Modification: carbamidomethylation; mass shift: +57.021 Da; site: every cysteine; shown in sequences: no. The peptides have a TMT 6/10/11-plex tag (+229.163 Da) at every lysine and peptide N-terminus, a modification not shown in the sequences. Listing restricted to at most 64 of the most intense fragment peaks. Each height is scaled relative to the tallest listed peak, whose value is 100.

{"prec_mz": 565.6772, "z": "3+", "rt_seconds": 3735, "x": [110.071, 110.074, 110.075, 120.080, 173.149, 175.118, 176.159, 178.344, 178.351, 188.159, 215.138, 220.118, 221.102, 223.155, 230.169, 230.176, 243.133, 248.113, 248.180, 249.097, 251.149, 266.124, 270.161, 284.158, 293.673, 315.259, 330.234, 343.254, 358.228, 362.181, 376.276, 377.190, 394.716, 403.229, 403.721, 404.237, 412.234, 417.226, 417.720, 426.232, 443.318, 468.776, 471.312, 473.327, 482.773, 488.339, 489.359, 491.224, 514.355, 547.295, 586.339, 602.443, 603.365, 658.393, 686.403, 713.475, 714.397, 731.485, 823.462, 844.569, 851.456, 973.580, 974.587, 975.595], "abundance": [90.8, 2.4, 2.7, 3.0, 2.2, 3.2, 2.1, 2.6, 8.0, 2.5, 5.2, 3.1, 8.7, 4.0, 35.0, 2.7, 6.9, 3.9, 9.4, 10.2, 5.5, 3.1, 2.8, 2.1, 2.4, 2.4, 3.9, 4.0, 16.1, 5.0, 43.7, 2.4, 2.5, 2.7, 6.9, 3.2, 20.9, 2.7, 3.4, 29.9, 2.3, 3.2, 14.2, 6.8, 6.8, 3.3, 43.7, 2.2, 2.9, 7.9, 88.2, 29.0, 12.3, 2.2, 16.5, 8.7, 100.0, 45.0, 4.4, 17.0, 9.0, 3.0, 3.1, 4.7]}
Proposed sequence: QLDQHLEILK
Match probability: 0.99
Modifications: only the fixed ones; Formula: C71[13C]8H133N17[15N]2O21; Calculated monoisotopic mass: 1694.0133 Da; Bonds covered: 9 of 9; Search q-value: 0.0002; Protein's organism: Mus musculus
Identified fragments: 376.276 = y1 +K; 489.359 = y2 +L; 602.443 = y3 +I; 731.485 = y4 +E; 844.569 = y5 +L; 358.228 = b1 +Q; 471.312 = b2 +L; 586.339 = b3 +D; 714.397 = b4 +Q; 851.456 = b5 +H; 426.232 = b5++; 482.773 = b6++ +L; 547.295 = b7++ +E; 713.475 = y4-H2O; 417.226 = b5-H2O++; 417.720 = b5-NH3++; 330.234 = a1; 443.318 = a2; 686.403 = a4; 823.462 = a5; 215.138 = internal-LE-CO; 223.155 = internal-HL-CO; 243.133 = internal-LE; 251.149 = internal-HL; 266.124 = internal-QH; 110.071 = Imm-H; 230.169 = intact tag

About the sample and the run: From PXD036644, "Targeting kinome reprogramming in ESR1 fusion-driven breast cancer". Organisms in this study: Homo sapiens and Mus musculus. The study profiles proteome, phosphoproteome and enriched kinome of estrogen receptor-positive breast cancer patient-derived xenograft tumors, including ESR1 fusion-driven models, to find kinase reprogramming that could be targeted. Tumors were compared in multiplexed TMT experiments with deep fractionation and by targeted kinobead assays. Sample details: material: patient-derived xenograft tumor; clinical group: ER-positive breast cancer; fraction: 04. The sample was digested using trypsin. Instrument: LTQ Orbitrap (fragmentation by HCD).